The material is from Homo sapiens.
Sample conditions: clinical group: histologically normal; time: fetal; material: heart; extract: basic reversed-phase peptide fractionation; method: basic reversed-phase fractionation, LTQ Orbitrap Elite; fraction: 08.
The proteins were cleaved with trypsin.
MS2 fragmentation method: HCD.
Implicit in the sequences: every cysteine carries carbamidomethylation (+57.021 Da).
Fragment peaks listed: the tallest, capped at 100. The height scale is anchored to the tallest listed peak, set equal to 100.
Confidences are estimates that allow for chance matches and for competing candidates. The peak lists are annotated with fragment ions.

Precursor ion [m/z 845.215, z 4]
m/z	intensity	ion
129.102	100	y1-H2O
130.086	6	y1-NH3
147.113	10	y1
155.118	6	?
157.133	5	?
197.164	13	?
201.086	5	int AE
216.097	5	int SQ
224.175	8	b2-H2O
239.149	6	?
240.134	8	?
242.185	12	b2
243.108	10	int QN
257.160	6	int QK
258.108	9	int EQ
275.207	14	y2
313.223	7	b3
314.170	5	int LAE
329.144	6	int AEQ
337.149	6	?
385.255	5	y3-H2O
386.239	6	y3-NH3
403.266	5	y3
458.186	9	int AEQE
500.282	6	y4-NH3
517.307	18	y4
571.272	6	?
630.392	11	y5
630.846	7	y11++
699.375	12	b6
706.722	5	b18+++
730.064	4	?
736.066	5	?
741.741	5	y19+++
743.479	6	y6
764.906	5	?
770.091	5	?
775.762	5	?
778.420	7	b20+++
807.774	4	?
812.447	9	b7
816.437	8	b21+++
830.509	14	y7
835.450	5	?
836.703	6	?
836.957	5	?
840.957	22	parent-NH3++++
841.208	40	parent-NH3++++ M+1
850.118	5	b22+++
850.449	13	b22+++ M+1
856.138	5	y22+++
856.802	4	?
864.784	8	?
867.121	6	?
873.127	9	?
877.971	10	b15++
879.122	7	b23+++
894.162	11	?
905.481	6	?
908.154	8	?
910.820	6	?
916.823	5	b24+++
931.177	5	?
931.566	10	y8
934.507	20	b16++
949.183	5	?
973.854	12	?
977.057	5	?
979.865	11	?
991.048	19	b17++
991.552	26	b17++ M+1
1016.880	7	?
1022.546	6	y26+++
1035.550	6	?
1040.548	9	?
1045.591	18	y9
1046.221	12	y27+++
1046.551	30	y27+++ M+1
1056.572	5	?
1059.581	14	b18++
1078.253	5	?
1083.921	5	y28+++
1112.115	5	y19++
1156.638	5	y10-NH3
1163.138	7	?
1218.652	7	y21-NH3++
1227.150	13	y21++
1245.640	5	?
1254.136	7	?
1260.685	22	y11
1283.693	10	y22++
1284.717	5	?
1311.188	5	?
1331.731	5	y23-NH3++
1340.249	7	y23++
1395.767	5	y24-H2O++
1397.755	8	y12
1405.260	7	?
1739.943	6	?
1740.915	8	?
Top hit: KLAEQELIETSERVQLLHSQNTSLINQKK, secure
Mods: none
Formula: C145H249N43O49
Monoisotopic mass: 3376.8314 Da
Matched intensity: 72%